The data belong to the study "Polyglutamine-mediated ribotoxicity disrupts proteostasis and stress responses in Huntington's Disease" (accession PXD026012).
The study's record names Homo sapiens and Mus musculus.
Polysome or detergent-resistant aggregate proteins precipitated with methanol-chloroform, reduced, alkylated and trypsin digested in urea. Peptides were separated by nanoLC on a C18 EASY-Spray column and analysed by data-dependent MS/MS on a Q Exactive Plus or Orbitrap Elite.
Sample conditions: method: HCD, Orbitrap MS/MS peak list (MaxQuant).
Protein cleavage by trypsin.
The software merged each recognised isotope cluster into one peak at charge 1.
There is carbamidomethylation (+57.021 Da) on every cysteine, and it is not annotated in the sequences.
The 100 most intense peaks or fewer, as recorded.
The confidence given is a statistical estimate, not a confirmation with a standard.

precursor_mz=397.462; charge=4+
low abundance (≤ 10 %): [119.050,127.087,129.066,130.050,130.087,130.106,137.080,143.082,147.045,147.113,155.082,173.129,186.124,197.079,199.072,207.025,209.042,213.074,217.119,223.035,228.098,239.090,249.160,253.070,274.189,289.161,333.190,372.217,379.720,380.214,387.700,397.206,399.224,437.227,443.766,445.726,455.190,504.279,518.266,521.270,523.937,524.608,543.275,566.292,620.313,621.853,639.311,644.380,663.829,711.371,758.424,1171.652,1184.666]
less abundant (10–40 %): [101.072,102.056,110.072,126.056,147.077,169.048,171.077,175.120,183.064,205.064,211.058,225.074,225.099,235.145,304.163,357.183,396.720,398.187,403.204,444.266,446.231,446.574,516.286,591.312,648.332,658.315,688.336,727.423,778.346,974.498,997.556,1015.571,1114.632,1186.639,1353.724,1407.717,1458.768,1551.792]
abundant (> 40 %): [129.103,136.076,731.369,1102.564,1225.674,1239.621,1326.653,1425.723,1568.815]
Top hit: QSEQVEKNKINNR, probability 99%
Formula: C64H111N23O24
Calculated mass: 1585.8172 Da
Matched intensity: 19%
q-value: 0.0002
Observed mass: 1585.819 Da
Order not shown by the fragments: S2-E3
Peak annotations:
mz,ion
1225.674,y(10)-NH3
1353.724,y(11)-H2O
1015.571,y(8)
403.204,y(3)
1458.768,y(12)
102.056,imm. E
101.072,a(1)
175.120,y(1)
1114.632,y(9)
516.286,y(4)
997.556,y(8)-H2O
455.190,b(4)-H2O
443.766,y(7)++
199.072,b(2)-NH3
379.720,y(6)++
372.217,y(9)+++
758.424,y(6)
621.853,y(10)++
644.380,y(5)
289.161,y(2)